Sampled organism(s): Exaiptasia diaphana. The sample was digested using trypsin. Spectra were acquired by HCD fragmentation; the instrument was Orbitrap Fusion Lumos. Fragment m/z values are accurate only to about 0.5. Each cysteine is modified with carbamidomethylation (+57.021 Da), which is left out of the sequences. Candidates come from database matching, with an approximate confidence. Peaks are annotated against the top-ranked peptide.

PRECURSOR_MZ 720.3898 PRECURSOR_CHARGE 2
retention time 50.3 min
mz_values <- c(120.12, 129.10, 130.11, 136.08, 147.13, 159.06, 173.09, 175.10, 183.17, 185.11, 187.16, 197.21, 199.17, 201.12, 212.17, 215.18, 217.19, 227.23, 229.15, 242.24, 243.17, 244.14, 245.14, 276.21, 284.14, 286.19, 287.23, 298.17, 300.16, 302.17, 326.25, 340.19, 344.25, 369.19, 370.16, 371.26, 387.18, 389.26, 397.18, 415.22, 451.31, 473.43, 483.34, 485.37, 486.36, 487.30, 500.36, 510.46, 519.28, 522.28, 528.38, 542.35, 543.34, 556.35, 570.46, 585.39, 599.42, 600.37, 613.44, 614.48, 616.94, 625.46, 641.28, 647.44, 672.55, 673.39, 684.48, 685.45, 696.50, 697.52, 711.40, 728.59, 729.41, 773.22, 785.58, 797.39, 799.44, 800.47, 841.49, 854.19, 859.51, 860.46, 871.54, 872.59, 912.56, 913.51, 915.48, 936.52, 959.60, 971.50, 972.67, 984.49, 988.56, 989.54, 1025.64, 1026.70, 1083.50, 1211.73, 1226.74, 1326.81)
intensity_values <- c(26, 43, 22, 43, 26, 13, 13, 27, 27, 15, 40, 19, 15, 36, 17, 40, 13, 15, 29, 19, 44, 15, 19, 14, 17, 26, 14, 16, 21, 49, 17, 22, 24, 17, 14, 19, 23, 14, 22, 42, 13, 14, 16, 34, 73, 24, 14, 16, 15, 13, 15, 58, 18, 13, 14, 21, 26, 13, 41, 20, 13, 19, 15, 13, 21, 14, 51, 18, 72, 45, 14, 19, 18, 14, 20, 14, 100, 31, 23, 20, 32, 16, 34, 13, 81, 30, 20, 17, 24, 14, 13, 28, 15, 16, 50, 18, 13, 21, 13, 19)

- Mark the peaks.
  147.13  y(1)
485.37  y(4)
542.35  y(5)
613.44  y(6)
684.48  y(7)
799.44  y(8)
912.56  y(9)
1025.64  y(10)
1211.73  y(12)
1326.81  y(13)
229.15  b(2)
286.19  b(3)
415.22  b(4)
528.38  b(5)
641.28  b(6)
129.10  y(1)-H2O
242.24  y(2)-H2O
243.17  y(2)-NH3
371.26  y(3)-NH3
397.18  b(4)-H2O
201.12  a(2)
387.18  a(4)
500.36  a(5)
711.40  precursor-H2O++
543.34  y(5) M+1
614.48  y(6) M+1
685.45  y(7) M+1
800.47  y(8) M+1
913.51  y(9) M+1
1026.70  y(10) M+1

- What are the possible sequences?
  IDGELLDAAGPQLK
Conf.: confident, 99%
Competing matches: n/a